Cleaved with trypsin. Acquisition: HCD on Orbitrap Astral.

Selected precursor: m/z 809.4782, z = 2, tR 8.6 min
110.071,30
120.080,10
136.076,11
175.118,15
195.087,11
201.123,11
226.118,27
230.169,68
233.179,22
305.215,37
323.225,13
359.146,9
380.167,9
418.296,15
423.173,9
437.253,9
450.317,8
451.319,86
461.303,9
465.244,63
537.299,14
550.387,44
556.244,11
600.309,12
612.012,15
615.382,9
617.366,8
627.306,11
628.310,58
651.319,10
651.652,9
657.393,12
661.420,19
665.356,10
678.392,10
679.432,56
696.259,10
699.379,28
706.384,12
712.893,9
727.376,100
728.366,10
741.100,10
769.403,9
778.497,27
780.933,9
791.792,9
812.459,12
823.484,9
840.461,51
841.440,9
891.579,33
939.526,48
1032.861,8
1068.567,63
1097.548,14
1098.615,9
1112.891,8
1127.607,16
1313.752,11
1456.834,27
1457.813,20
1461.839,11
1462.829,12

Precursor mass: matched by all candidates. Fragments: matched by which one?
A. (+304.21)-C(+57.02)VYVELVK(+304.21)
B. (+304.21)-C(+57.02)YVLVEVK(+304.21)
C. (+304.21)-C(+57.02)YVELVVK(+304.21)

Answer: B

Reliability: confident, 99%
Assigned peaks:
136.08: imm(Y)
305.22: cleaved tag
437.25: a1
451.32: y1
465.24: b1
550.39: y2
600.31: a2
628.31: b2
661.42: y3-H2O
679.43: y3
699.38: a3
727.38: b3
778.50: y4
812.46: a4
840.46: b4
891.58: y5
939.53: b5
1068.57: b6